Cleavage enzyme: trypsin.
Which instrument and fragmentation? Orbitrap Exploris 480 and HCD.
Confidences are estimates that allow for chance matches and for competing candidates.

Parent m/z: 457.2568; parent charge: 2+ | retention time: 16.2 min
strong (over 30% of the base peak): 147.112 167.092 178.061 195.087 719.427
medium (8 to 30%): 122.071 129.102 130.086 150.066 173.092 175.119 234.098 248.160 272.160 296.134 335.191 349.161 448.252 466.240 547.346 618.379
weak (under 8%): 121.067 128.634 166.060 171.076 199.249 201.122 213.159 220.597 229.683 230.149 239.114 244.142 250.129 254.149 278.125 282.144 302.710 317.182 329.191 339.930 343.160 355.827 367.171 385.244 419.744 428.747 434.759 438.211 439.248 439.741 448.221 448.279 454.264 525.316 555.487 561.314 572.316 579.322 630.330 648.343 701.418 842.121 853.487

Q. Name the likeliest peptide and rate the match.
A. GHTAVLSTK, 99%

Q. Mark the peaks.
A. y1-H2O (129.102); y1-NH3 (130.086); y1 (147.112); a2 (167.092); internal TA (173.092); b2 (195.087); internal LS (201.122); internal VL (213.159); y2-H2O (230.149); internal HT (239.114); y2 (248.160); internal TAV-H2O (254.149); internal TAV (272.160); b3-H2O (278.125); b3 (296.134); y3-H2O (317.182); y3 (335.191); b4-H2O (349.161); b4 (367.171); internal TAVL (385.244); y8-H2O++ (419.744); y8++ (428.747); precursor-H2O++ (448.252); y4 (448.279); b5 (466.240); y5 (547.346); b6-H2O (561.314); b6 (579.322); y6 (618.379); b7-H2O (648.343); y7-H2O (701.418); y7 (719.427)

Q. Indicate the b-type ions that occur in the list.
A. b2, b3, b4, b5 and b6.

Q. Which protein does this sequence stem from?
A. Proteasome subunit beta (AXG93_4773s1480, A0A176WJY4), residues 249 to 257.

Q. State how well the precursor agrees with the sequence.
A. Error -4.2 ppm vs. calculated m/z 457.2587.